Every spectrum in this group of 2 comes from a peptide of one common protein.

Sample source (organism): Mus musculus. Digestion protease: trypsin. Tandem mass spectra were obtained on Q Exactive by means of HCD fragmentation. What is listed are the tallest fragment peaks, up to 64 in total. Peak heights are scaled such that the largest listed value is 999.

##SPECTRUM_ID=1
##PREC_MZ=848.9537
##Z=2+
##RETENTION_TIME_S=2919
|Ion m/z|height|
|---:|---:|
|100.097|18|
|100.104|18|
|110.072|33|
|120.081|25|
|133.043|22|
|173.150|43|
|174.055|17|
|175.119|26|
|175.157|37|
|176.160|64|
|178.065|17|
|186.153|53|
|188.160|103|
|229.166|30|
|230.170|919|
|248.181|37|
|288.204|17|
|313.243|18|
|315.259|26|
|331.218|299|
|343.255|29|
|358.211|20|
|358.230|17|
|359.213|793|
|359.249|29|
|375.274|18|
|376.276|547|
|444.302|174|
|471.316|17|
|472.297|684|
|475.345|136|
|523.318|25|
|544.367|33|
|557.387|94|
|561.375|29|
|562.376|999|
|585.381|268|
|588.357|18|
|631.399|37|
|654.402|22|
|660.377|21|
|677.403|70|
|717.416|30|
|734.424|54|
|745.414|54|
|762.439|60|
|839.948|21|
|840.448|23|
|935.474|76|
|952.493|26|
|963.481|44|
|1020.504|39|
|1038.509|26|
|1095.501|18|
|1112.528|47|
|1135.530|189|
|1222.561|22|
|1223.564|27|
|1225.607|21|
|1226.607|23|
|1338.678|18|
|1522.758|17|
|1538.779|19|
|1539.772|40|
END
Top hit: (tmt)-ELIC(cam)W(diox)GDSVK(tmt), very likely
Explained peaks: y1 +K(tmt) at 376.28 | y2 +V at 475.35 | y3 +S at 562.38 | y4 +D at 677.40 | y5 +G at 734.42 | y6 +W(diox) at 952.49 | y7 +C(cam) at 1112.53 | y8 +I at 1225.61 | b1 +(tmt)-E at 359.21 | b2 +L at 472.30 | b3 +I at 585.38 | b4 +C(cam) at 745.41 | b5 +W(diox) at 963.48 | b6 +G at 1020.50 | b7 +D at 1135.53 | b8 +S at 1222.56 | y1-NH3 at 359.25 | y3-H2O at 544.37 | y4-NH3 at 660.38 | y6-NH3 at 935.47 | y7-NH3 at 1095.50 | a1 at 331.22 | a2 at 444.30 | a3 at 557.39 | a4 at 717.42 | precursor-H2O++ at 839.95 | immonium C(cam) at 133.04 | cleaved tag at 230.17 | precursor-H2O++ iso1 at 840.45 | b8 iso1 at 1223.56 | y8 iso1 at 1226.61

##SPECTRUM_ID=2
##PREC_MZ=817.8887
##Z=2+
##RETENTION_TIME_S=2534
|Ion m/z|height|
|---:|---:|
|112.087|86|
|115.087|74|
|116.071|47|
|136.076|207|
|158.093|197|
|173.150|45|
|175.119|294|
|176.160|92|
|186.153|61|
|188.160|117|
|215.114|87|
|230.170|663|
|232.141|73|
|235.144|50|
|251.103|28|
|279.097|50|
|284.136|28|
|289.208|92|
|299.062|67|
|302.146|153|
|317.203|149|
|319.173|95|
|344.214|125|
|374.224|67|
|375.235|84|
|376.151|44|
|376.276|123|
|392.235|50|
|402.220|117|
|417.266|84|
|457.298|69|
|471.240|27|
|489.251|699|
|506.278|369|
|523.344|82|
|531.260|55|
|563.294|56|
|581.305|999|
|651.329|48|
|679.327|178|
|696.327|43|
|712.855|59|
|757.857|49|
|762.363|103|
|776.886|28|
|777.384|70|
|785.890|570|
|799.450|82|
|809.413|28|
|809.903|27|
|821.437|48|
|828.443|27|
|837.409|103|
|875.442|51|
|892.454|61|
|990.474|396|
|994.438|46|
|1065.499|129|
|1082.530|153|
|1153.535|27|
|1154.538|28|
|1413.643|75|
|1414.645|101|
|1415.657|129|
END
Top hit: (tmt)-SGDW(kyn)M(ox)IDYVSGR, very likely
Explained peaks: y1 +R at 175.12 | y2 +G at 232.14 | y3 +S at 319.17 | y5 +YV at 581.31 | y6 +D at 696.33 | y7 +I at 809.41 | b1 +(tmt)-S at 317.20 | b2 +G at 374.22 | b3 +D at 489.25 | b4 +W(kyn) at 679.33 | y1-NH3 at 158.09 | y2-NH3 at 215.11 | y3-NH3 at 302.15 | y5-H2O at 563.29 | y8-CH4SO at 892.45 | y9-CH4SO at 1082.53 | b3-H2O at 471.24 | b5-CH4SO at 762.36 | b6-CH4SO at 875.44 | b7-CH4SO at 990.47 | b8-CH4SO at 1153.54 | a1 at 289.21 | a4 at 651.33 | precursor-CH4SO++ at 785.89 | internal DY-CO at 251.10 | internal DY at 279.10 | immonium R-NH3 at 112.09 | immonium Y at 136.08 | cleaved tag at 230.17 | b8-CH4SO iso1 at 1154.54

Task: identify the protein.
Glycogen debranching enzyme (Agl, F8VPN4).